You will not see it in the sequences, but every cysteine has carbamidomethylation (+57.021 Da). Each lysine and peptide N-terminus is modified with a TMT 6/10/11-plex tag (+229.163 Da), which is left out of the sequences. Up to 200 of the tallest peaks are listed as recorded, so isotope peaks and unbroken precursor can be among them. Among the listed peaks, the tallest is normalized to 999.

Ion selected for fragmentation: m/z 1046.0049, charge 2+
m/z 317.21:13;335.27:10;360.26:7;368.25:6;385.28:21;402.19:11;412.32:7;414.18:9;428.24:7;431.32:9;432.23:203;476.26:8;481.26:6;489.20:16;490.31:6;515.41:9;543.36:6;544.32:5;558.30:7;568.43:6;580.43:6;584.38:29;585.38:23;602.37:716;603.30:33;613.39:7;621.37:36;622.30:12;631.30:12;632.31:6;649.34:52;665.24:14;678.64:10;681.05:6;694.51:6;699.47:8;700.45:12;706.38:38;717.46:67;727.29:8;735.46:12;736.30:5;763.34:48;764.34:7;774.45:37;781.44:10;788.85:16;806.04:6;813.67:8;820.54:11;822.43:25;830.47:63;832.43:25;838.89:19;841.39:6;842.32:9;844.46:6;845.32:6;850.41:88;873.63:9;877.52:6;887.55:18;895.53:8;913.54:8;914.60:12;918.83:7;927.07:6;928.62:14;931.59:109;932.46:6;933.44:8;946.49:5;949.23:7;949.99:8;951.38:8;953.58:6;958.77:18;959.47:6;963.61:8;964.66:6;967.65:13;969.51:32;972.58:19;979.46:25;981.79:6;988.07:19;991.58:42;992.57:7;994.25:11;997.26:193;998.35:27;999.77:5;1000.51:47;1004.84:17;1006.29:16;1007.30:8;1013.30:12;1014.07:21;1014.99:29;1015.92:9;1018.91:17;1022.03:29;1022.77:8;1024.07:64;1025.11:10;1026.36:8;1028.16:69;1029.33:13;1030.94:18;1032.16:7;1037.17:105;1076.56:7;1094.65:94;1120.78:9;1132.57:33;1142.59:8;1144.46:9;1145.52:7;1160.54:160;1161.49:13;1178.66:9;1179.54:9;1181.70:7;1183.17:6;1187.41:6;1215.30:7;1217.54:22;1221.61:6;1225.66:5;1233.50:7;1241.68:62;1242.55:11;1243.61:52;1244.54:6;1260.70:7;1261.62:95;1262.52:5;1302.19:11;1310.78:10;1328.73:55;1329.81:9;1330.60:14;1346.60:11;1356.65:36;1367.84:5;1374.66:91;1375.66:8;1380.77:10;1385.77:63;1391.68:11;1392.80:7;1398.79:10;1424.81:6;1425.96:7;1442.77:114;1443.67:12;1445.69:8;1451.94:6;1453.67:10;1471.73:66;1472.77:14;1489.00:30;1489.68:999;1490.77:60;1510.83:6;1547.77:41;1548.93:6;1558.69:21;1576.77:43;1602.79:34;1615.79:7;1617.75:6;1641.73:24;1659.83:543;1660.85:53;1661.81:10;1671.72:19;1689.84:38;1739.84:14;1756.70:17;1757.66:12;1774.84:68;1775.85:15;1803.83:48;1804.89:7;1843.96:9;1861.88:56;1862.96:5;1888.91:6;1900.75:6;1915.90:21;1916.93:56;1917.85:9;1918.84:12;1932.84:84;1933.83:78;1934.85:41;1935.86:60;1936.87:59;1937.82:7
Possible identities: {"SDGCGGSFYTLDSLNLR": "99%"}
Molecular formula: C86[13C]4H140N23[15N]O31S
Explained intensity: 68%
Cleavages seen: 16 of 16
Protein: Huntingtin (HTT, P42858)
Taxon: Homo sapiens
Marked peaks: 602.37 = y5+, 717.46 = y6+, 830.47 = y7+, 931.59 = y8+, 1094.65 = y9+, 1241.68 = y10+, 1328.73 = y11+, 1385.77 = y12+, 1442.77 = y13+, 1602.79 = y14+, 1659.83 = y15+, 1774.84 = y16+, 432.23 = b2+, 649.34 = b4+, 706.38 = b5+, 763.34 = b6+, 850.41 = b7+, 1160.54 = b9+, 1261.62 = b10+, 1374.66 = b11+, 1489.68 = b12+, 1576.77 = b13+, 1689.84 = b14+, 1803.83 = b15+, 1916.93 = b16+, 385.28 = y3-NH3+, 584.38 = y5-H2O+, 1641.73 = y15-H2O+, 832.43 = b7-H2O+, 979.46 = b8-H2O+, 1243.61 = b10-H2O+, 1356.65 = b11-H2O+, 1471.73 = b12-H2O+, 1558.69 = b13-H2O+, 822.43 = a7+, 969.51 = a8+, 1132.57 = a9+, 1037.17 = parent-H2O++, 603.30 = y5+ isotope, 764.34 = b6+ isotope, 932.46 = y8+ isotope, 1161.49 = b9+ isotope, 1242.55 = y10+ isotope, 1244.54 = b10-H2O+ isotope, 1262.52 = b10+ isotope, 1329.81 = y11+ isotope, 1375.66 = b11+ isotope, 1443.67 = y13+ isotope, 1472.77 = b12-H2O+ isotope, 1490.77 = b12+ isotope, 1660.85 = y15+ isotope, 1775.85 = y16+ isotope, 1804.89 = b15+ isotope, 1917.85 = b16+ isotope

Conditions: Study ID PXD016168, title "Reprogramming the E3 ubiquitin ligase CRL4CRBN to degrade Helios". This one is from Homo sapiens. Recorded for this sample: run type: fraction series; strain: Jurkat; material: cells; health: T-cell acute lymphoblastic leukemia cell line; time: 4 hours; tmt channels: vehicle (DMSO) x3, ALV1 1 µM, ALV2 1 µM; fraction: 10. The enzyme used for digestion was trypsin. Precursors were fragmented using CID; instrument: Orbitrap Fusion Lumos. Fragment masses are of low resolution, good to about 0.5 m/z.